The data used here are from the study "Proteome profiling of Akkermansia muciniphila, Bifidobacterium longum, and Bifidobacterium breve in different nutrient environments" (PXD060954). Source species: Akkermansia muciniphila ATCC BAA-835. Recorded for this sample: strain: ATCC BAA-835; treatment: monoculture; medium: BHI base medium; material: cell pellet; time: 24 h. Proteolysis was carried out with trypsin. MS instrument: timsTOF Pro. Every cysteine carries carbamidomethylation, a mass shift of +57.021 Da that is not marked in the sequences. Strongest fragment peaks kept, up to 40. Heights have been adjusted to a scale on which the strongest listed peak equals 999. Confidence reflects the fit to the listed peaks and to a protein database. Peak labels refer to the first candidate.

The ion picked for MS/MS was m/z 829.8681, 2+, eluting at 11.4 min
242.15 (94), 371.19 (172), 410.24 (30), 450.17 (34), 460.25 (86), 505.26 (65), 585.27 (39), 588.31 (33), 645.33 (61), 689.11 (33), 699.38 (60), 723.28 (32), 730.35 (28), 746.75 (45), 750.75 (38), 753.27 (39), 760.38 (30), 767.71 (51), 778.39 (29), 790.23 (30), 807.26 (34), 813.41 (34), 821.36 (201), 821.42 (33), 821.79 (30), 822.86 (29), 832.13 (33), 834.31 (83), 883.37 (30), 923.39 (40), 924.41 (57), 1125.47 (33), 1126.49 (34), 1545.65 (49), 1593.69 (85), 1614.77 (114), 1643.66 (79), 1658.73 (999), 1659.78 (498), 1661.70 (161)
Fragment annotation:
m/z 1658.73: p
m/z 821.36: p-NH3^2+
m/z 371.19: b3
m/z 242.15: b2
m/z 460.25: y4
m/z 834.31: b7-NH3
m/z 645.33: y6
m/z 1545.65: y13
m/z 588.31: y5
m/z 1125.47: y10
Candidate: LQEYSN[+0.9840]DYGQVEGR
Probability correct: 45%
Also possible: none found
Precursor neutral mass: 1657.722 Da